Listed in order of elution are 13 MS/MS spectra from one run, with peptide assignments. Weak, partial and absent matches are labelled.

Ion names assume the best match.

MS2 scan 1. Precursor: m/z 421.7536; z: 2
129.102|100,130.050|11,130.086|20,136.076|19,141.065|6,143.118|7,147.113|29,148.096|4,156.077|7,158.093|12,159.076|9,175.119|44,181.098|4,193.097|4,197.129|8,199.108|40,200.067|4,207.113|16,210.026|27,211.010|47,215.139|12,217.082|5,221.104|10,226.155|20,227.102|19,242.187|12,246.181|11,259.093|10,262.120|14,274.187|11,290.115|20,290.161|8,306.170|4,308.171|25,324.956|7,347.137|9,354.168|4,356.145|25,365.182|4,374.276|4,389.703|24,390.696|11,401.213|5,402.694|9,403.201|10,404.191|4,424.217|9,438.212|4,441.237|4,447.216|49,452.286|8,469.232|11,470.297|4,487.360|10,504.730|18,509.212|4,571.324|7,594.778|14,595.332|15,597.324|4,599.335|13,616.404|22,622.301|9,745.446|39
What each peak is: 147.11 (y1), 246.18 (y2), 374.28 (y3), 487.36 (y4), 616.40 (y5), 745.45 (y6), 227.10 (b2), 356.15 (b3), 469.23 (b4), 597.32 (b5), 129.10 (y1-H2O), 130.09 (y1-NH3), 290.16 (b5-H2O^2), 199.11 (a2), 441.24 (a4), 470.30 (ELKV internal)
Leading candidate: PEELKVK
Assignment confidence: 99%
Molecular formula: C38H67N9O12; Monoisotopic mass: 841.4909 Da; Precursor error: +2.0 ppm; Stretches of unproven order: none

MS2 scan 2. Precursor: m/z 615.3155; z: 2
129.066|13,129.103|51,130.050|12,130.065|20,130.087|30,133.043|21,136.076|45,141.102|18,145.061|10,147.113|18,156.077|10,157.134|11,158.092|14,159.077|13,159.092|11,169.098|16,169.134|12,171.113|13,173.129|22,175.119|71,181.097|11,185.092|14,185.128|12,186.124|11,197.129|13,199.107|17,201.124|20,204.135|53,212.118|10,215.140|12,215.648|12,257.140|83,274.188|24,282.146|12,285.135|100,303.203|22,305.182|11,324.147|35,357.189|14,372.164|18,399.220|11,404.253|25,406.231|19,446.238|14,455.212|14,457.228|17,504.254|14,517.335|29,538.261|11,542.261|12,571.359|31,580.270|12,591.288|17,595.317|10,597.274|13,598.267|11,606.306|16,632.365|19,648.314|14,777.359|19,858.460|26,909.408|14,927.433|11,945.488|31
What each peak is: none made
Leading candidate: unidentified

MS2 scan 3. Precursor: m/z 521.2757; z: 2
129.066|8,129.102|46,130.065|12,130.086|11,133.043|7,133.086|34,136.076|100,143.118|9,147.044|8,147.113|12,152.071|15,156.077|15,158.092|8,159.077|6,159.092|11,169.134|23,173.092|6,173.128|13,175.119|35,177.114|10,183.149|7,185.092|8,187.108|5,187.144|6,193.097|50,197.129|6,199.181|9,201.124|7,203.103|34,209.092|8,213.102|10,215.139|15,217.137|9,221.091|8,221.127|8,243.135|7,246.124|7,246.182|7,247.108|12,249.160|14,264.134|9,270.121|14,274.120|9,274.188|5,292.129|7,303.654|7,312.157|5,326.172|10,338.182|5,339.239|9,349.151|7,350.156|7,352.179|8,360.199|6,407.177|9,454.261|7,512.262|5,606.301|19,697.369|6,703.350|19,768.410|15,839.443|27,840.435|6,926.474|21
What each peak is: 203.10 (y2), 339.24 (b3), 697.37 (b6), 768.41 (b7), 839.44 (b8), 926.47 (b9), 185.09 (y2-H2O), 159.09 (imm W)
Leading candidate: KPIDWGAASP
Assignment confidence: 99%
Molecular formula: C48H72N12O14; Monoisotopic mass: 1040.5291 Da; Precursor error: +7.4 ppm; Stretches of unproven order: K1-I3, D4-G6

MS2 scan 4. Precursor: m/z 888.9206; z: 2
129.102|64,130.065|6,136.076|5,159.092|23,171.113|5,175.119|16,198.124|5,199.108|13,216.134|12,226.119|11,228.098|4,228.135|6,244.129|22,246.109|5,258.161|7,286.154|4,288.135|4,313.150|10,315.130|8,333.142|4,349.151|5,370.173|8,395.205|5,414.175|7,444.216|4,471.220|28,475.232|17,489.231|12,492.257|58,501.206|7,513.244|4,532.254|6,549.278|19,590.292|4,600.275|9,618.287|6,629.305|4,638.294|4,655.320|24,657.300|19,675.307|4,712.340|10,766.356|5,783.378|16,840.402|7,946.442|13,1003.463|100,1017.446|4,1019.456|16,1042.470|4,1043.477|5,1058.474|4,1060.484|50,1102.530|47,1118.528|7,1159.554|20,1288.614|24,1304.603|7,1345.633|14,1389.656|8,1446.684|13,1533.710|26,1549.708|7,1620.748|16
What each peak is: 175.12 (y1), 395.21 (y3), 492.26 (y4), 655.32 (y5), 783.38 (y6), 946.44 (y7), 1003.46 (y8), 1102.53 (y9), 1288.61 (y10), 1389.66 (y11), 1446.68 (y12), 1533.71 (y13), 1620.75 (y14), 244.13 (b2), 489.23 (b5), 675.31 (b6), 475.23 (y4-NH3), 638.29 (y5-NH3), 766.36 (y6-NH3), 226.12 (b2-H2O), 313.15 (b3-H2O), 370.17 (b4-H2O), 471.22 (b5-H2O), 657.30 (b6-H2O), 129.10 (a1), 216.13 (a2), 228.10 (SGT-H2O internal), 246.11 (SGT internal), 258.16 (WV-CO internal), 286.15 (WV internal), 288.14 (TW internal), 333.14 (SSGT internal), 349.15 (GYQ internal), 136.08 (imm Y), 159.09 (imm W)
Leading candidate: [Carbamidomethyl]-VSSGTWVGYQYPGYR
Assignment confidence: 85%
Molecular formula: C82H113N21O24; Monoisotopic mass: 1775.8267 Da; Precursor error: -0.0 ppm; Stretches of unproven order: G13-Y14

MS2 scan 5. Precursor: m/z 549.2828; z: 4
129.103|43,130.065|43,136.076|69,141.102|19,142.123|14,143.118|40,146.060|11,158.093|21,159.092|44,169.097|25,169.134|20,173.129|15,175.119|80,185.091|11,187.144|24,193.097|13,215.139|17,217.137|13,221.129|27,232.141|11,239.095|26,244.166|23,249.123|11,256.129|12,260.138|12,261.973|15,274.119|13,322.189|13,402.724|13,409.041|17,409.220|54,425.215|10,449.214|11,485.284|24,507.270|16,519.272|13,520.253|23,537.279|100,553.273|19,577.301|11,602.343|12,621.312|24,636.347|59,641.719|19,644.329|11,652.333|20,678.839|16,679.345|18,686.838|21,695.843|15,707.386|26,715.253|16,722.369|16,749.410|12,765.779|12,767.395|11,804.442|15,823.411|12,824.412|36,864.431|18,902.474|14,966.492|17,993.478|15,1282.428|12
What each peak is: 175.12 (y1), 322.19 (y2), 409.22 (y3), 537.28 (y4), 636.35 (y5), 707.39 (y6), 804.44 (y7), 402.72 (y7^2), 449.21 (b3), 577.30 (b4), 902.47 (b7), 652.33 (b11^2), 695.84 (b12^2), 520.25 (b14^3), 158.09 (y1-NH3), 519.27 (y4-H2O), 260.14 (y4-H2O^2), 686.84 (b12-H2O^2), 141.10 (PA-CO internal), 169.10 (PA internal), 185.09 (SP internal), 256.13 (ASP internal), 136.08 (imm Y), 159.09 (imm W)
Leading candidate: EYRKPIDW[Oxidation]GAASPAVQSFR
Assignment confidence: 60%

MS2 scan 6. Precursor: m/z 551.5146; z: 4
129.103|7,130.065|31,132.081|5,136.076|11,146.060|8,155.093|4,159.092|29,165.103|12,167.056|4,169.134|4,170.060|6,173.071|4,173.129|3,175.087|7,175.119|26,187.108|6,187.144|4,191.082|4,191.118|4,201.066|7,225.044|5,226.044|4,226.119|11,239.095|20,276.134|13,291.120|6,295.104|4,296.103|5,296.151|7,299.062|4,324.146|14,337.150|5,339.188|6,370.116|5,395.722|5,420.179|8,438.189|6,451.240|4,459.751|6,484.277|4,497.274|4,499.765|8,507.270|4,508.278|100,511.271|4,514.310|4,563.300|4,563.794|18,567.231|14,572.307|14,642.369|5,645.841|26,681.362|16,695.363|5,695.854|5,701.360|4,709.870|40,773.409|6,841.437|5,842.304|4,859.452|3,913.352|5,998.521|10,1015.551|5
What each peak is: none made
Leading candidate: unassigned

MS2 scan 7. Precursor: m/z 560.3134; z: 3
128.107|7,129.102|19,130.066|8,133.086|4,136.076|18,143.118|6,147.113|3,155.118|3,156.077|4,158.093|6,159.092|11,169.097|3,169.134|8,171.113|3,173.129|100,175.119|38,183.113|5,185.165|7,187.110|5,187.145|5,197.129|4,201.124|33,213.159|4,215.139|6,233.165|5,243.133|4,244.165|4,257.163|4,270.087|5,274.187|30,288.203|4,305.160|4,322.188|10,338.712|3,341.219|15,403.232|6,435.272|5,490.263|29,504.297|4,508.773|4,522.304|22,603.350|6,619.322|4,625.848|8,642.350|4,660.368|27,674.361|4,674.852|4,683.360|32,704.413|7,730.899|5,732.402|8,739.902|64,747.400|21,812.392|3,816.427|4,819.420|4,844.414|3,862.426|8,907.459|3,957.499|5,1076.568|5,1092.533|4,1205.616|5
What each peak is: 175.12 (y1), 274.19 (y2), 403.23 (y3), 490.26 (y4), 603.35 (y5), 660.37 (y6), 747.40 (y7), 862.43 (y8), 739.90 (y13^2), 201.12 (b2), 504.30 (b4), 704.41 (b6), 1076.57 (b10), 158.09 (y1-NH3), 257.16 (y2-NH3), 844.41 (y8-H2O), 957.50 (y9-H2O), 730.90 (y13-H2O^2), 183.11 (b2-H2O), 173.13 (a2), 143.12 (GI-CO internal), 171.11 (GI internal), 185.17 (VL-CO internal), 213.16 (VL internal)
Leading candidate: SLFRTVLDSGISEVR
Assignment confidence: 99%
Molecular formula: C73H123N21O24; Monoisotopic mass: 1677.9050 Da; Precursor error: +8.0 ppm; Stretches of unproven order: S1-L2, F3-R4, T5-V6

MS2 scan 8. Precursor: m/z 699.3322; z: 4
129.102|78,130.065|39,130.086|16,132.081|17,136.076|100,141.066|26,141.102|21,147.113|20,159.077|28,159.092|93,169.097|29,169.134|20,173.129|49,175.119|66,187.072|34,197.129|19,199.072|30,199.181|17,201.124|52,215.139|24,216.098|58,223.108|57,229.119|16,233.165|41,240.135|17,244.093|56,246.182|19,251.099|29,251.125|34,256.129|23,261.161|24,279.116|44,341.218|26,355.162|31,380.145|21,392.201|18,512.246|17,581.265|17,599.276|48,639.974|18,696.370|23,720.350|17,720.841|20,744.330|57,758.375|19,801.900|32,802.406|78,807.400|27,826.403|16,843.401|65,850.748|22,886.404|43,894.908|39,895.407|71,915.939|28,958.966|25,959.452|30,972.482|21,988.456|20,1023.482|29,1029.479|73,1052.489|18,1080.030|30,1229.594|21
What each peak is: none made
Leading candidate: not identified

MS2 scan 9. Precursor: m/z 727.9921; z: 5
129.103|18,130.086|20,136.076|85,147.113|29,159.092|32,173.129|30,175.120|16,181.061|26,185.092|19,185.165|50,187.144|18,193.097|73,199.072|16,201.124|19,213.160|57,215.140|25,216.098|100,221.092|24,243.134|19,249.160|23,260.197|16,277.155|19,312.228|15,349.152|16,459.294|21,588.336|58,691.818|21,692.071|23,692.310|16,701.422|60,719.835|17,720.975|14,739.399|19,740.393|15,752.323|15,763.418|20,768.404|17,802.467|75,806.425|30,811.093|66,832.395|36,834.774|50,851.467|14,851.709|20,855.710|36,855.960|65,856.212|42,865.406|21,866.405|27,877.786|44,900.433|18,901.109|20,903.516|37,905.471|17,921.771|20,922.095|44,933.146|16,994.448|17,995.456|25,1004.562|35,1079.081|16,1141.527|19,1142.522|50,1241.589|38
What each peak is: 147.11 (y1), 260.20 (y2), 459.29 (y4), 588.34 (y5), 701.42 (y6), 802.47 (y7), 903.52 (y8), 1004.56 (y9), 1079.08 (y19^2), 216.10 (b2), 768.40 (b20^3), 877.79 (b23^3), 129.10 (y1-H2O), 130.09 (y1-NH3), 199.07 (b2-NH3)
Leading candidate: SQLEEGREVLSHLQAQRVELQ[Deamidated]AQTTTLEQAIK via the M+1 peak
Assignment confidence: 60%
Runners-up: SQLEEGREVLSHLQAQRVELQAQ[Deamidated]TTTLEQAIK via the M+1 peak [30%]

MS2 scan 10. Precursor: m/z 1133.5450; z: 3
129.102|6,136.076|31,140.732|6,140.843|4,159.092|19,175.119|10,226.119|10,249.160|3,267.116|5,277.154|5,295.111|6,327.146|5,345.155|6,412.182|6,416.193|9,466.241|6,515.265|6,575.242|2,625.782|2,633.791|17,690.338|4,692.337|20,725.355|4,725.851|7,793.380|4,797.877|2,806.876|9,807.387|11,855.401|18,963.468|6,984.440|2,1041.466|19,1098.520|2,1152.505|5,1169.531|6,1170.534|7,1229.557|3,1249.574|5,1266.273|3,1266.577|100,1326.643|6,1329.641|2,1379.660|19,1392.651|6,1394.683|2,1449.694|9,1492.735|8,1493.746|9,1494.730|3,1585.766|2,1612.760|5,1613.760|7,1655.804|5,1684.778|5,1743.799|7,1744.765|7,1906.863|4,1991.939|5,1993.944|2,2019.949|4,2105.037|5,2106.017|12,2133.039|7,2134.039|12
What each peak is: 175.12 (y1), 466.24 (y3), 692.34 (y5), 855.40 (y6), 984.44 (y7), 1041.47 (y8), 1169.53 (y9), 1266.58 (y10), 633.79 (y10^2), 1379.66 (y11), 690.34 (y11^2), 1492.74 (y12), 1655.80 (y13), 345.16 (b3), 416.19 (b4), 515.27 (b5), 963.47 (b8), 1449.69 (b13), 725.36 (b13^2), 1612.76 (b14), 806.88 (b14^2), 1743.80 (b15), 1906.86 (b16), 2019.95 (b17), 2133.04 (b18), 1152.51 (y9-NH3), 327.15 (b3-H2O), 797.88 (b14-H2O^2), 1991.94 (a17), 2105.04 (a18), 226.12 (PQ internal), 249.16 (YI-CO internal), 267.12 (YM-CO internal), 277.15 (YI internal), 295.11 (YM internal), 412.18 (PQGE internal), 136.08 (imm Y), 159.09 (imm W), 725.85 (b13^2 iso1), 1170.53 (y9 iso1), 1493.75 (y12 iso1), 1613.76 (b14 iso1), 2134.04 (b18 iso1)
Leading candidate: GTWAVYERPNFAGYMYILPQGEYPEYQR
Assignment confidence: 99%
Molecular formula: C159H220N38O44S; Monoisotopic mass: 3397.5866 Da; Precursor error: +7.8 ppm; Stretches of unproven order: G1-W3, Y6-R8, P9-G13, P24-E25, Y26-Q27

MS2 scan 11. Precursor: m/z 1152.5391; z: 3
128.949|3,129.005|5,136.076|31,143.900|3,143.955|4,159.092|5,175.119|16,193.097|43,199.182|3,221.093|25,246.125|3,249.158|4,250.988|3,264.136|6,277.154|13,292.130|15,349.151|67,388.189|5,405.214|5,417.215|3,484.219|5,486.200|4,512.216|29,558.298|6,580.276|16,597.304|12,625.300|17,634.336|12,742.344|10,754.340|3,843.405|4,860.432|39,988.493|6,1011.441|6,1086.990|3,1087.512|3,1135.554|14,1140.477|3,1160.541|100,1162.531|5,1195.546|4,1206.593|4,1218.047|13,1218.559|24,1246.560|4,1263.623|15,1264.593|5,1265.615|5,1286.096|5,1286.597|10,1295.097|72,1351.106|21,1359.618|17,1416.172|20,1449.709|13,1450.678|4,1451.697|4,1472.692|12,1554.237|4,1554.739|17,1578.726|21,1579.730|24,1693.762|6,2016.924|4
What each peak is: 175.12 (y1), 634.34 (y5), 860.43 (y7), 988.49 (y8), 1135.55 (y9), 1206.59 (y10), 1263.62 (y11), 1449.71 (y12), 1578.73 (y13), 1693.76 (y14), 2016.92 (y16), 1086.99 (y17^2), 1160.54 (y18^2), 1218.05 (y19^2), 1246.56 (y20^2), 1295.10 (y21^2), 1359.62 (y22^2), 1416.17 (y23^2), 1472.69 (y24^2), 1554.24 (y25^2), 221.09 (b2), 349.15 (b3), 512.22 (b4), 625.30 (b5), 843.41 (y7-NH3), 1286.10 (y21-H2O^2), 1286.60 (y21-NH3^2), 1351.11 (y22-NH3^2), 193.10 (a2), 484.22 (a4), 597.30 (a5), 264.14 (YQ-CO internal), 277.15 (YL internal), 292.13 (YQ internal), 405.21 (QYL internal), 486.20 (QPQ[Deamidated]M internal), 136.08 (imm Y), 159.09 (imm W), 1218.56 (y19^2 iso1), 1579.73 (y13 iso1)
Leading candidate: GYQYLLEPGDFRHWN[Deamidated]EWGAFQPQ[Deamidated]MQSLR
Assignment confidence: 90%
Molecular formula: C159H219N41O45S; Monoisotopic mass: 3454.5829 Da; Precursor error: +3.6 ppm; Stretches of unproven order: G1-Y2, H13-W14, P22-Q23, M24-L27

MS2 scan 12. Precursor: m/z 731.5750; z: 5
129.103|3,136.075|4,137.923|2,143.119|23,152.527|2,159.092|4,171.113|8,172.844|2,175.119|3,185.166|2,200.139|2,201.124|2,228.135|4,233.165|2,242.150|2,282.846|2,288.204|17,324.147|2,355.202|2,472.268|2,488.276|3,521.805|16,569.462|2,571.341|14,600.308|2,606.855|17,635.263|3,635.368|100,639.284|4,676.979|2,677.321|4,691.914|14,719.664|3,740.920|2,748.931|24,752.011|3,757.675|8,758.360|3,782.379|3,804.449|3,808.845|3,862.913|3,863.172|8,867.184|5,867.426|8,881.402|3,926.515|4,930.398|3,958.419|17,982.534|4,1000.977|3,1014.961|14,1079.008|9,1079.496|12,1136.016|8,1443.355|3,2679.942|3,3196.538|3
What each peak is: 175.12 (y1), 288.20 (y2), 488.28 (y4), 472.27 (y8^2), 521.81 (y9^2), 571.34 (y10^2), 606.86 (y11^2), 635.37 (y12^2), 691.91 (y13^2), 748.93 (y14^2), 171.11 (b2), 881.40 (b8), 958.42 (b16^2), 639.28 (b16^3), 1014.96 (b17^2), 676.98 (b17^3), 1079.01 (b18^2), 719.66 (b18^3), 1136.02 (b19^2), 757.68 (b19^3), 600.31 (y5-NH3), 926.52 (y8-NH3), 804.45 (y15-NH3^2), 143.12 (a2), 200.14 (AK internal), 228.14 (NL internal), 242.15 (LQ internal), 324.15 (HW internal), 159.09 (imm W)
Leading candidate: GLEN[Deamidated]TLHDAKHWHDMELQNLGAVVGRLEAELR via the M+1 peak
Assignment confidence: 90%
Molecular formula: C158H250N48O50S; Monoisotopic mass: 3651.8216 Da; Stretches of unproven order: G1-L2, E3-D8, A9-E16, G25-E28, A29-E30

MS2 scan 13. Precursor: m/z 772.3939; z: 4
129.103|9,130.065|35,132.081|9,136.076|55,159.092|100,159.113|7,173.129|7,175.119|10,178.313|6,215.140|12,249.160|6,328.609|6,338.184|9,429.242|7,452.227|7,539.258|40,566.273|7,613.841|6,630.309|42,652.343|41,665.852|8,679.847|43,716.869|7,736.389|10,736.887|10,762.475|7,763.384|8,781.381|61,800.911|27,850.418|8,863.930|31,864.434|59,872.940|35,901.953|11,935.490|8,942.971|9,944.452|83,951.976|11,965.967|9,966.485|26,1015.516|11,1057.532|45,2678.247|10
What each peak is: 175.12 (y1), 338.18 (y2), 452.23 (y3), 539.26 (y4), 652.34 (y5), 781.38 (y6), 944.45 (y7), 1057.53 (y8), 566.27 (b4), 630.31 (b10^2), 679.85 (b11^2), 736.39 (b12^2), 800.91 (b13^2), 872.94 (b15^2), 1015.52 (b17^2), 863.93 (b15-H2O^2), 864.43 (b15-NH3^2), 136.08 (imm Y), 159.09 (imm W), 736.89 (b12^2 iso1)
Leading candidate: FRFN[Deamidated]EIHSLNVLEGSWVLYELSNYR
Assignment confidence: 80%
Runners-up: FRFNEIHSLN[Deamidated]VLEGSWVLYELSNYR [5%]
The doubt is over which residue is modified.

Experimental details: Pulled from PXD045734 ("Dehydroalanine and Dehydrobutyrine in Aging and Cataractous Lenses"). The sample under study is from Homo sapiens. Recorded for this sample: material: lens fiber cells; extract: urea-insoluble fraction; lens region: inner nucleus. Digested with trypsin. The mass spectrometer used was Q Exactive, with HCD as the fragmentation method.